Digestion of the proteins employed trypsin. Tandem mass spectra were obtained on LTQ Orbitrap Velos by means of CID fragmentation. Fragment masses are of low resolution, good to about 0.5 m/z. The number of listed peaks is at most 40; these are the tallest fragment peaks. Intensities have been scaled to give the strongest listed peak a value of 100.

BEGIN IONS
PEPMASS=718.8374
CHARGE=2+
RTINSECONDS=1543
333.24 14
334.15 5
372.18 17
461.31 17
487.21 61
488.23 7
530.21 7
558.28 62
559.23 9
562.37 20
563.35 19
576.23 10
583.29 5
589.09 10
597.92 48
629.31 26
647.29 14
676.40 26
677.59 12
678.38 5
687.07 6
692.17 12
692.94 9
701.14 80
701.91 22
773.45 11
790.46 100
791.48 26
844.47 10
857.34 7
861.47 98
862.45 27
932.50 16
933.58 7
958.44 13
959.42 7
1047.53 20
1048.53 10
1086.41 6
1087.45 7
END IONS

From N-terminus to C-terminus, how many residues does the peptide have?
Number of residues: 14.

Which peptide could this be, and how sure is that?
EIM(+15.99)DAANNTGSAVK
Probability correct: 98%

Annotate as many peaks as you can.
372.18 b(3)-H2O+ | 461.31 y(5)+ | 487.21 b(4)-H2O+ | 558.28 b(5)-H2O+ | 559.23 b(5)-H2O+ 13C | 562.37 y(6)+ | 576.23 b(5)+ | 597.92 y(12)++ | 629.31 b(6)-H2O+ | 647.29 b(6)+ | 676.40 y(7)+ | 677.59 y(7)+ 13C | 773.45 y(8)-NH3+ | 790.46 y(8)+ | 791.48 y(8)+ 13C | 844.47 y(9)-NH3+ | 857.34 b(8)-H2O+ | 861.47 y(9)+ | 862.45 y(9)+ 13C | 932.50 y(10)+ | 933.58 y(10)+ 13C | 958.44 b(9)-H2O+ | 1047.53 y(11)+ | 1048.53 y(11)+ 13C

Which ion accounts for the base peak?
Identity of m/z 790.46: y(8)+ - the last 8 residues (NNTGSAVK), charge 1+.

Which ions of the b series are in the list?
b5 and b6.

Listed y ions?
y5, y6, y7, y8, y9, y10, y11 and y12.